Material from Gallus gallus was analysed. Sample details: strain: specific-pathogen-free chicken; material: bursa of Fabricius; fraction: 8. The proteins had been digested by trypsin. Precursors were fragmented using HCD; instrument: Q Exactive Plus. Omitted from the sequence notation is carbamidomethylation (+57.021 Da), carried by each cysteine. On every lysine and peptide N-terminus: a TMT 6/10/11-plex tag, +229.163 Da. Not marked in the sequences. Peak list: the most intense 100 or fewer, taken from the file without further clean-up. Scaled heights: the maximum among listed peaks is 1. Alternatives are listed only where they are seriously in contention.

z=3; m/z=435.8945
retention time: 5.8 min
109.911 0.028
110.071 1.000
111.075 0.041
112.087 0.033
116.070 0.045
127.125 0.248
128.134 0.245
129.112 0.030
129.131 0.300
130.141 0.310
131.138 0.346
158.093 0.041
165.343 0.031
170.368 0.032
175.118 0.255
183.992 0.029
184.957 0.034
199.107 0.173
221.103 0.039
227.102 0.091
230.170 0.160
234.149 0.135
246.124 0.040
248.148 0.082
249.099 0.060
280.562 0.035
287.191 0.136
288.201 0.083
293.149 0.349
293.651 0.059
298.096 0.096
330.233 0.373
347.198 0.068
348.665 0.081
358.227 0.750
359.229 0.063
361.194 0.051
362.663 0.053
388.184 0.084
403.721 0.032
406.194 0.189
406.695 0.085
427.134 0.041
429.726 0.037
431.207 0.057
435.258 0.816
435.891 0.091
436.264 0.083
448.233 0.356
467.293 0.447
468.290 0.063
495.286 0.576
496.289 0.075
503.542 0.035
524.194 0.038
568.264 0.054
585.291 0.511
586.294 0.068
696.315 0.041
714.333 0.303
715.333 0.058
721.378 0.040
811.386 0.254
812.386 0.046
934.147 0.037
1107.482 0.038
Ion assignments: 110.071 imm. H, 111.075 imm. H isotope, 112.087 imm. R-NH3, 127.125 reporter ion, 128.134 reporter ion, 129.112 imm. R, 129.131 reporter ion, 130.141 reporter ion, 131.138 reporter ion, 158.093 y1-NH3, 175.118 y1, 199.107 int(PE-CO), 227.102 int(PE), 230.170 tag ion, 248.148 b3++, 287.191 b1, 288.201 y2, 293.149 y4++, 293.651 y4++ isotope, 298.096 int(HC), 330.233 a2, 348.665 y5-H2O++, 358.227 b2, 359.229 b2 isotope, 361.194 b5++, 406.194 y6++, 406.695 y6++ isotope, 429.726 b6++, 431.207 y3-NH3, 435.891 precursor+++, 448.233 y3, 467.293 a3, 495.286 b3, 496.289 b3 isotope, 524.194 int(PEHC), 568.264 y4-NH3, 585.291 y4, 586.294 y4 isotope, 714.333 y5, 715.333 y5 isotope, 721.378 b5, 811.386 y6, 812.386 y6 isotope
Rank 1: GAHPEHCIR
Assignment confidence: 0.99
Elemental formula: C52[13C]4H89N18[15N]O15S | Monoisotopic mass: 1304.6611 Da | Bond coverage: 8 of 8 | From protein: N-acetylglucosamine-6-phosphate deacetylase (AMDHD2, F1P5J8) | Protein positions: 153-161 | Taxon: Gallus gallus